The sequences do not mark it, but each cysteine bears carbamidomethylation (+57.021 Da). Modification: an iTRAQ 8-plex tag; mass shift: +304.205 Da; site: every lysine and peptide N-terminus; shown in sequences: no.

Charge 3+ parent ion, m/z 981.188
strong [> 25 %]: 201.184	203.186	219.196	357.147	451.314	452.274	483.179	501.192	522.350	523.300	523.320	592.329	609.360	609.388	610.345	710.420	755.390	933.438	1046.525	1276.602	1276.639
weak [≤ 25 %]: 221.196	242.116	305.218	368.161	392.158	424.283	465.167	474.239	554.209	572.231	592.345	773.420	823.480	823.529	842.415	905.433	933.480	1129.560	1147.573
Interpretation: FASYCLTEPGSGSDAASLLTSAK
Est. probability: 0.99
Runners-up: none
Mods: only the fixed ones | Monoisotopic mass: 2940.5000 Da | Bonds covered: 13 of 22 | Neutral mass: 2940.542 Da | Order not fixed by the main ion series: P9-L18
Peaks accounted for: y1+ +K = 451.314, y2+ +A = 522.350, y3+ +S = 609.388, y4+ +T = 710.420, y5+ +L = 823.529, b1+ +F = 452.274, b2+ +A = 523.320, b3+ +S = 610.345, b4+ +Y = 773.420, b5+ +C = 933.438, b6+ +L = 1046.525, b7+ +T = 1147.573, b8+ +E = 1276.602, b3-H2O+ = 592.345, b4-H2O+ = 755.390, b7-H2O+ = 1129.560, a1+ = 424.283, internal-PGSGSD = 501.192

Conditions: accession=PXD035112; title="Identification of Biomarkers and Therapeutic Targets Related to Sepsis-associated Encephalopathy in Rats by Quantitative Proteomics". The sample was prepared from Rattus norvegicus. Sample conditions: strain: Sprague-Dawley; material: whole brain tissue; time: 24 h after surgery; mixed groups: cecal ligation and puncture sepsis and sham surgery. The protein sample was treated with trypsin for digestion. Measured on TripleTOF 5600.